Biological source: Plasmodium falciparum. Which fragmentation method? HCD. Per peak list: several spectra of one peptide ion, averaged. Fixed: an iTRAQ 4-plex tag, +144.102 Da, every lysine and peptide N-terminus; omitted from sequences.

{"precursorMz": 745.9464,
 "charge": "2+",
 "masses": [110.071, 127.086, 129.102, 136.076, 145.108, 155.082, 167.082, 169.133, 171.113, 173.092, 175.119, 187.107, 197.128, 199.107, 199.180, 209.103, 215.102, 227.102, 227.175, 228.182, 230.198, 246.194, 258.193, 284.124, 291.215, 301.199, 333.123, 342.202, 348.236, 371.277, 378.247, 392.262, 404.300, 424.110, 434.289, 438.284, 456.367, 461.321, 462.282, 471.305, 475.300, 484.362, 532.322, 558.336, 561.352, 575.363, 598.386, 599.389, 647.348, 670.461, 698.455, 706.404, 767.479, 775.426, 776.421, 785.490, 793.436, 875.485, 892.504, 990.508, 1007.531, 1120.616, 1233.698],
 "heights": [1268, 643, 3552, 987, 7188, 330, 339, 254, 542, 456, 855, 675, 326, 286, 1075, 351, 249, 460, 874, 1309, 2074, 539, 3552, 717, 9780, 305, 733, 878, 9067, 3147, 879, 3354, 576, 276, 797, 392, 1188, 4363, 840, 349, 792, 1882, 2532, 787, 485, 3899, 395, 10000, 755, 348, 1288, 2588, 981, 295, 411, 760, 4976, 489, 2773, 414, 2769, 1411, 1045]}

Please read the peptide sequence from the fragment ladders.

The precursor sits at m/z 745.9464 with charge 2+, so the neutral mass is 1489.878 Da.

y series | from C-terminus | start H2O + H+ (19.018):
y1 291.215: +272.197 = K(+144.10)
y2 348.236: +57.021 = G
y3 461.321: +113.085 = L/I
y4 575.363: +114.042 = N
y5 706.404: +131.041 = M
y6 793.436: +87.032 = S
y7 892.504: +99.068 = V
y8 1007.531: +115.027 = D
y9 1120.616: +113.085 = L/I
y10 1233.698: +113.082 = L/I
From the last y ion to the intact peptide (MH+): 257.19 = L/I with the terminal +144.10

b series, N-terminal end first, starting from the mass of a proton (1.007):
b1 258.193: +257.186 = L/I with the terminal +144.10
b2 371.277: +113.084 = L/I
b3 484.362: +113.085 = L/I
b4 599.389: +115.027 = D
b5 698.455: +99.066 = V
b6 785.490: +87.035 = S

The peptide matched here is ILLDVSMNLGK; its mass is calculated as 1489.878 Da. The ladders do not distinguish L from I.

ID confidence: 99%
Fragment assignments: y1 = 291.215, y2 = 348.236, y3 = 461.321, y4 = 575.363, y5 = 706.404, y6 = 793.436, y7 = 892.504, y8 = 1007.531, y9 = 1120.616, y10 = 1233.698, b1 = 258.193, b2 = 371.277, b3 = 484.362, b4 = 599.389, b5 = 698.455, b6 = 785.490, y4-NH3 = 558.336, y6-H2O = 775.426, y7-NH3 = 875.485, y8-NH3 = 990.508, b6-H2O = 767.479, a1 = 230.198, a3 = 456.367, a5 = 670.461, int(LG) = 171.113, int(VS) = 187.107, int(LL-CO) = 199.180, int(DV) = 215.102, int(LL) = 227.175, int(SMN) = 333.123, int(LLD) = 342.202, tag ion = 145.108